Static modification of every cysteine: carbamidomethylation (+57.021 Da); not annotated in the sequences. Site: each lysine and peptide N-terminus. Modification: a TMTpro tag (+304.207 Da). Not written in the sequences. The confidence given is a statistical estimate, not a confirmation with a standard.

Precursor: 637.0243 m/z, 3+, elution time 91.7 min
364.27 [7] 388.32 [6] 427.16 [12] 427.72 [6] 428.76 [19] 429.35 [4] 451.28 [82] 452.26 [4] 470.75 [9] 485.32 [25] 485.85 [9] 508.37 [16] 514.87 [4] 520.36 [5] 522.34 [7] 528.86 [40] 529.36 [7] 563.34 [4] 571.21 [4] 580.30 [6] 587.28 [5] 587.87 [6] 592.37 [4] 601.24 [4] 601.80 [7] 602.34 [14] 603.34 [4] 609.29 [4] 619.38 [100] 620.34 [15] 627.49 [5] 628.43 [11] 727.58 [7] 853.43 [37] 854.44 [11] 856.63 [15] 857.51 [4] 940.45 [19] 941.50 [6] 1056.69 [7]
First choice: LPLVELSPEETHQL
ID confidence: firm, 99%
Share of listed intensity explained: 40%; Bonds covered: 5 of 13; Protein: 4-hydroxy-tetrahydrodipicolinate synthase (dapA, A0A291QGG1); Termini: one end was not made by the enzyme; Stretches of unproven order: L1-L3, P8-L14
Fragment annotation:
* 853.43 = y7
* 427.16 = y7²⁺
* 940.45 = y8
* 470.75 = y8²⁺
* 628.43 = b3
* 727.58 = b4
* 856.63 = b5
* 428.76 = b5²⁺
* 485.32 = b6²⁺
* 1056.69 = b7
* 528.86 = b7²⁺
* 609.29 = y5-H2O
* 854.44 = y7 isotope
* 857.51 = b5 isotope
* 941.50 = y8 isotope

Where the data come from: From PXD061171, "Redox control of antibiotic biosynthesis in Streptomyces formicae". The analysed material came from Streptomyces formicae. Sample conditions: material: whole-cell biomass; medium: SFM agar; time: 5 days growth. Proteins were subjected to digestion with trypsin. Instrument = Orbitrap Eclipse; fragmentation = CID. Fragment m/z values are accurate only to about 0.5.